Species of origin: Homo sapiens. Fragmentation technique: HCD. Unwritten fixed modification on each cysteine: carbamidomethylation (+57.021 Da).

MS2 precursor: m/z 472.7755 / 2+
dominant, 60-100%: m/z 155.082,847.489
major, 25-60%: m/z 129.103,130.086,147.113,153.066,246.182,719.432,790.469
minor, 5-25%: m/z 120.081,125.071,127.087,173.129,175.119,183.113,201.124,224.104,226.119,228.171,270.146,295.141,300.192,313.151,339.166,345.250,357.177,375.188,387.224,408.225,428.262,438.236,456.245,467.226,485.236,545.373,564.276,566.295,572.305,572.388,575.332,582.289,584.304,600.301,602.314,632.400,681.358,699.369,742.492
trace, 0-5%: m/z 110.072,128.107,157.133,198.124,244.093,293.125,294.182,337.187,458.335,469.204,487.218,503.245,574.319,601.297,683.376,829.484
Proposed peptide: PGASSSLVVK
Confidence: very strong
Modified residues: none | Calculated monoisotopic mass: 943.5338 Da | Precursor mass error: +2.8 ppm | Intensity explained: 71% | Measured neutral mass: 943.536 Da | Residues whose order the peaks leave open: none
Peak annotations: 127.09 (a2); 129.10 (y1-H2O); 130.09 (y1-NH3); 147.11 (y1); 155.08 (b2); 173.13 (internal-SL-CO); 183.11 (internal-SL-H2O); 198.12 (a3); 201.12 (internal-SL); 226.12 (b3); 228.17 (y2-H2O); 246.18 (y2); 295.14 (b4-H2O); 300.19 (internal-SLV); 313.15 (b4); 345.25 (y3); 375.19 (internal-SSSL); 387.22 (y8-NH3++); 458.34 (y4); 469.20 (b6-H2O); 487.22 (b6); 545.37 (y5); 572.31 (a7); 582.29 (b7-H2O); 600.30 (b7); 632.40 (y6); 681.36 (b8-H2O); 699.37 (b8); 719.43 (y7); 790.47 (y8); 829.48 (y9-H2O); 847.49 (y9)